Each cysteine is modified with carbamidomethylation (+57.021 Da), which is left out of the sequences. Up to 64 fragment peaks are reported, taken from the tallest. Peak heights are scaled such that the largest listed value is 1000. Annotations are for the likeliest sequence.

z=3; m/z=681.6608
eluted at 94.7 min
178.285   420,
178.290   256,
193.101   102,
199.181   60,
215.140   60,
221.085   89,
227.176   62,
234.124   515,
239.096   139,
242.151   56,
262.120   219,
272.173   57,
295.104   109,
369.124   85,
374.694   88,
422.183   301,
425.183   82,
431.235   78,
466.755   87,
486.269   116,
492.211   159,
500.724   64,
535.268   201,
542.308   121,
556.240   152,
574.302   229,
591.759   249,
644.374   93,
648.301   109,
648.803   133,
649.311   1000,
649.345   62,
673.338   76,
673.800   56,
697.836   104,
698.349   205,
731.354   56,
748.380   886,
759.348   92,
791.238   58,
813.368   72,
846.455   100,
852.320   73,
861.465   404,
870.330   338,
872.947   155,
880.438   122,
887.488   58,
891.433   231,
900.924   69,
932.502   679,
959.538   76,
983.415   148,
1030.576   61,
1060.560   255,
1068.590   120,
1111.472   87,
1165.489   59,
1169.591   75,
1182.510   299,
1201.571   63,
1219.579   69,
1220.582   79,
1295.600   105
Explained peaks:
ion	m/z
y5	649.311
y6	748.380
y8	932.502
a2	234.124
y7	861.465
b7	870.330
y3	422.183
b10	1182.510
y9	1060.560
y15²⁺	891.433
b2	262.120
y4	535.268
b8	983.415
b11	1295.600
y6²⁺	374.694
y8²⁺	466.755
b9	1111.472
b3	425.183
y7²⁺	431.235
b7-H2O	852.320
b10-NH3	1165.489
internal LQ	242.151
y6-NH3	731.354
Matches:
* NFYDDTNLQALVNLCSR	very strong
Error: +3.8 ppm | Taxon: Escherichia coli | Measured neutral mass: 2041.961 Da | Order not fixed by the main ion series: N1-F2, D4-N7, C15-R17

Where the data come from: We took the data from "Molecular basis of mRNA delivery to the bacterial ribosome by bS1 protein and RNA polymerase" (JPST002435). The sample derives from Escherichia coli. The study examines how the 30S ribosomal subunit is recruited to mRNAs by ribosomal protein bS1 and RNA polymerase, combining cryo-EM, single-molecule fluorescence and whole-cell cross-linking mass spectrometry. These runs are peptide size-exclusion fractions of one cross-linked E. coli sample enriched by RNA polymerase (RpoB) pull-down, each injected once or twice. Experimental condition: fraction: peptide SEC fraction 10. For digestion, trypsin was used. The instrument in this experiment was Orbitrap Fusion Lumos; ions were fragmented by HCD.